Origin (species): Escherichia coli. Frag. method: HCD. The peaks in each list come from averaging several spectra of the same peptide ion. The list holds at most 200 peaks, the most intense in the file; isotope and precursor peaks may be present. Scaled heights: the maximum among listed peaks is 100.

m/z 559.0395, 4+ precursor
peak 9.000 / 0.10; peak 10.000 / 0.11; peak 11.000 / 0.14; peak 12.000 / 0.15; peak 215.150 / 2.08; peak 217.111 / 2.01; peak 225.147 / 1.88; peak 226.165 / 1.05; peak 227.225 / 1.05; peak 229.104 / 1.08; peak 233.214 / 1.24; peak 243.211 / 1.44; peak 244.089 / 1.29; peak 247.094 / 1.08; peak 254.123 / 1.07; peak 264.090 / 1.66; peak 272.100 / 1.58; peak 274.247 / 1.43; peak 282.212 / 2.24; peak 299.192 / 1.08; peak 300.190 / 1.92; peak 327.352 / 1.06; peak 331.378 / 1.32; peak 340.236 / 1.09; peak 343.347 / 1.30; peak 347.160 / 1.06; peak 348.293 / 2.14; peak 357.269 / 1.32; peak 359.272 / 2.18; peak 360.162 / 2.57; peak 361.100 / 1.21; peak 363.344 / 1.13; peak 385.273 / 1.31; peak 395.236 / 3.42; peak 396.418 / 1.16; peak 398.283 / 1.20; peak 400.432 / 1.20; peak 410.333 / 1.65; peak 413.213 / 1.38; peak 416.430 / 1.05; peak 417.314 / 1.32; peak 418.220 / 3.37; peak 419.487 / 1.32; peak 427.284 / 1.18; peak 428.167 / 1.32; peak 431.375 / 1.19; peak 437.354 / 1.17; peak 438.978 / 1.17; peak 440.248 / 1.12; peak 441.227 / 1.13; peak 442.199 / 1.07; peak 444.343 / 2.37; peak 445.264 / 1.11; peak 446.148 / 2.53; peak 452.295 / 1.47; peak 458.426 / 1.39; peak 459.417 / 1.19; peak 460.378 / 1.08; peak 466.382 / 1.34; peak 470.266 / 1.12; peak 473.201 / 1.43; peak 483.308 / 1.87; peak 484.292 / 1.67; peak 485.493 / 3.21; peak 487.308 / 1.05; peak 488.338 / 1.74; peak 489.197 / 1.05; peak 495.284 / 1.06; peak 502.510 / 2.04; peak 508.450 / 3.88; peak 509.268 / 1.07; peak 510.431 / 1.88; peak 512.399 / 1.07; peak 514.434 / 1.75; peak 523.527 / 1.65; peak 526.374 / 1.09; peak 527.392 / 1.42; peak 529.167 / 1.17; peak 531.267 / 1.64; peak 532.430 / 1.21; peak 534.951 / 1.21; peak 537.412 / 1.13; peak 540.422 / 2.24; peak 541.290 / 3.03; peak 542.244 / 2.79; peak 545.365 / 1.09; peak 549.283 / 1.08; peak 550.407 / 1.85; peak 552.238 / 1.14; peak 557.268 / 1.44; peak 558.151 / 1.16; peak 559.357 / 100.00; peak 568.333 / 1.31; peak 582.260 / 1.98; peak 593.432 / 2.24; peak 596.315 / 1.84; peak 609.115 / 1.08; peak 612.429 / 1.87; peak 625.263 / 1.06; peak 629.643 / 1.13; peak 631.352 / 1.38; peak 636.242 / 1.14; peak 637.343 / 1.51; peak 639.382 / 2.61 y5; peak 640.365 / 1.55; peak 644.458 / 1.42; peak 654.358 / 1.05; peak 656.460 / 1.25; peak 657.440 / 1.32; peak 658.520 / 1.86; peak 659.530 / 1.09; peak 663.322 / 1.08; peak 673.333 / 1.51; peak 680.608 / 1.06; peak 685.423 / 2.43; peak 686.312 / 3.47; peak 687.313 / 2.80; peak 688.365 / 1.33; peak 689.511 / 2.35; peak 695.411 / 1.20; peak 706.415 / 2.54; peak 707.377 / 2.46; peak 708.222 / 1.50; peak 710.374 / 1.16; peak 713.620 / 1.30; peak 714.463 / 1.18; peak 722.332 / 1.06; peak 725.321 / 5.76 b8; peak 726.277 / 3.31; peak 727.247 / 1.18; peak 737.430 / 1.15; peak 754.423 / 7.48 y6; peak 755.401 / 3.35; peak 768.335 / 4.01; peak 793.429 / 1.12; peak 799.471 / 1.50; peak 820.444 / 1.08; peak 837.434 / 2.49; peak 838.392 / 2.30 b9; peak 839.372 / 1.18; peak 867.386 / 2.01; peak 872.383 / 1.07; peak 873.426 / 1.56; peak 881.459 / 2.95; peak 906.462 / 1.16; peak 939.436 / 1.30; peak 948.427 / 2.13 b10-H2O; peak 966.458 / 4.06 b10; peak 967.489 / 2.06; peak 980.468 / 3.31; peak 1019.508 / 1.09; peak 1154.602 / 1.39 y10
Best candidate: TPPGAGDEIQLTDAIDML[+6.0201]IEK
Reliability: 0.90
Backbone bonds with an ion: 6 of 20
Order not fixed by the main ion series: T1-E8, T12-I15, M17-K21